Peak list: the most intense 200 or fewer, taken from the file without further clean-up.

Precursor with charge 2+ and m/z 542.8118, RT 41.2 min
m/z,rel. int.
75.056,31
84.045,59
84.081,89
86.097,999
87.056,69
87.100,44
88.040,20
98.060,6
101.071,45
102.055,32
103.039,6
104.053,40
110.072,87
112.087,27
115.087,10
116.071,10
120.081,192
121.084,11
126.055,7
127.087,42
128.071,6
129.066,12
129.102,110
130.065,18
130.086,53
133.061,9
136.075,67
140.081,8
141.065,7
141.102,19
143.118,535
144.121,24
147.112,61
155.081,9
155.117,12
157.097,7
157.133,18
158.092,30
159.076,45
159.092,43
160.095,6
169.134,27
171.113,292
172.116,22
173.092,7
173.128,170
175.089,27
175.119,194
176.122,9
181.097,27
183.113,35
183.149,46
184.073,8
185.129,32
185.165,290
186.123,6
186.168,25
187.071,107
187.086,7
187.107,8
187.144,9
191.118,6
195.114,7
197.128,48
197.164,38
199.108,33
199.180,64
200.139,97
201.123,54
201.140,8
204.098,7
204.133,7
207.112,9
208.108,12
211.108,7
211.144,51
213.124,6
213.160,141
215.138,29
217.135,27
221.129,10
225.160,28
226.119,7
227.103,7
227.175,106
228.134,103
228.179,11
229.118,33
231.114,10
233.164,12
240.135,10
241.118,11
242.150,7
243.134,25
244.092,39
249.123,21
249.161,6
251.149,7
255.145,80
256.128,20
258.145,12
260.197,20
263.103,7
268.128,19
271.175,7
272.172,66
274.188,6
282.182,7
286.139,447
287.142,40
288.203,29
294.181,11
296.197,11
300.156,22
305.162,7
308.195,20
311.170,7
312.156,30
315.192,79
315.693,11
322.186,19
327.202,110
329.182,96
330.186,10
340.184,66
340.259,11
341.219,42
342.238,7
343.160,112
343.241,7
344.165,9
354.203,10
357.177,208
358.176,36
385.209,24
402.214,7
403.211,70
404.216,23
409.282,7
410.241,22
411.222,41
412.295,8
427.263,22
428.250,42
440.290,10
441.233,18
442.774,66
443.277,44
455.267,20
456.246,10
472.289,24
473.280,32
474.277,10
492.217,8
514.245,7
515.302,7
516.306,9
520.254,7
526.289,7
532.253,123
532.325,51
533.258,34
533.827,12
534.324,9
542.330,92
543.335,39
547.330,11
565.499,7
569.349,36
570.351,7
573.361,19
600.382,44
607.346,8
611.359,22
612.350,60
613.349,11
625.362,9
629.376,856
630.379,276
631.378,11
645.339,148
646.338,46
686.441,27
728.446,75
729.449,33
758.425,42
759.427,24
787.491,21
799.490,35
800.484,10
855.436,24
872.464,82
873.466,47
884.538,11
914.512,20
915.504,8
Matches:
- GIDAVPPLFR: 99%
Modifications: none
Molecular formula: C51H81N13O13
Calculated monoisotopic mass: 1083.6077 Da
Precursor error: +1.3 ppm
Intensity explained: 53%
Bonds covered: 7 of 9
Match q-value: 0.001
Precursor neutral mass: 1083.609 Da
Order taken from the database: G1-I2, P7-L8
Assigned peaks: imm(L/I) at 86.097 | y5 at 629.376 | a2 at 143.118 | b3 at 286.139 | b2 at 171.113 | y5 iso1 at 630.379 | b4 at 357.177 | y1 at 175.119 | imm(F) at 120.081 | int DA at 187.071 | a4 at 329.182 | y5++ at 315.192 | y6 at 728.446 | y5-NH3 at 612.350 | int ID-CO at 201.123 | int PL at 211.144 | y4 at 532.325 | int VP at 197.128 | int PL-CO at 183.149 | int DA-CO at 159.076 | imm(L/I) iso1 at 87.100 | a5 at 428.250 | b3 iso1 at 287.142 | b4 iso1 at 358.176 | int ID at 229.118 | y6 iso1 at 729.449 | y1-NH3 at 158.092 | int VP-CO at 169.134 | imm(R-NH3) at 112.087 | a2 iso1 at 144.121 | b2 iso1 at 172.116 | int IDA at 300.156 | y8 at 914.512 | int PPLF at 455.267 | int PPL at 308.195 | imm(D) at 88.040 | y2 at 322.186 | b3-H2O at 268.128 | a3 at 258.145 | y5++ iso1 at 315.693 | int VPP at 294.181 | y5-NH3 iso1 at 613.349 | y5 iso2 at 631.378 | imm(F) iso1 at 121.084 | a4 iso1 at 330.186 | b5 at 456.246 | y1 iso1 at 176.122 | y4-NH3 at 515.302 | y2-NH3 at 305.162 | int PP at 195.114

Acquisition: The biological source of the sample is Salmonella enterica subsp. enterica serovar Cerro. Conditions of this sample: strain: Cerro 87; material: cell lysate pull-down; medium: LB; treatment: PT-modified DNA probe B12 pull-down. Cleaved with trypsin. Analysis was carried out on Q Exactive.